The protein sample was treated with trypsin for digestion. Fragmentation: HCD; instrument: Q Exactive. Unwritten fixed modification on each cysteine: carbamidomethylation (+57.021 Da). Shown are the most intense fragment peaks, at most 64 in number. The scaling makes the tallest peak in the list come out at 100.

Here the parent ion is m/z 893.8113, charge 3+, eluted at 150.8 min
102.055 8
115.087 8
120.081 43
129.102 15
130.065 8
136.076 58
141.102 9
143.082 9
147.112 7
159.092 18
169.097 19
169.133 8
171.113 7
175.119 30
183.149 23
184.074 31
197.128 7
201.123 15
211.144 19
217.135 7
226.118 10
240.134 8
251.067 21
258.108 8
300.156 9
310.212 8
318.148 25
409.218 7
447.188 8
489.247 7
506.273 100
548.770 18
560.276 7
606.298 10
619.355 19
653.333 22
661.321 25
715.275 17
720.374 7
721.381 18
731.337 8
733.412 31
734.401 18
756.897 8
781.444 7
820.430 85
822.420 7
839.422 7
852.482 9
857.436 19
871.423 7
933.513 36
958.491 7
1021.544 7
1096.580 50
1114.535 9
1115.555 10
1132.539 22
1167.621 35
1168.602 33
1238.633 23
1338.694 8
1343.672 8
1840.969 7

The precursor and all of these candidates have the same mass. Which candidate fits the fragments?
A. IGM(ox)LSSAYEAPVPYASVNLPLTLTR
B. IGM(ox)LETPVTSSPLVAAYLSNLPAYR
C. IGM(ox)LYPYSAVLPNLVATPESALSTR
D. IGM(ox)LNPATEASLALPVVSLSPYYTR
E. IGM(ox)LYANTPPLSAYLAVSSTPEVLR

B, that is, IGM(ox)LETPVTSSPLVAAYLSNLPAYR. For the b and y ions, the match counts are 3 for A, 16 for B, 3 for C, 5 for D and 3 for E.

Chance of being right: 99%
What each peak is: 102.055: immonium E; 115.087: AA-28 internal; 136.076: immonium Y; 141.102: PA-28 internal; 143.082: AA internal; 169.097: PA internal; 169.133: PV-28 internal; 171.113: b2; 175.119: y1; 183.149: PL-28 internal; 197.128: PV internal; 201.123: VT internal; 211.144: PL internal; 310.212: PLV internal; 318.148: b3; 409.218: y3; 447.188: GM(ox)LE internal; 489.247: y4-17; 506.273: y4; 560.276: b5; 619.355: y5; 661.321: b6; 820.430: y7; 839.422: b8-18; 857.436: b8; 933.513: y8; 958.491: b9; 1096.580: y9; 1114.535: b11-18; 1132.539: b11; 1167.621: y10; 1238.633: y11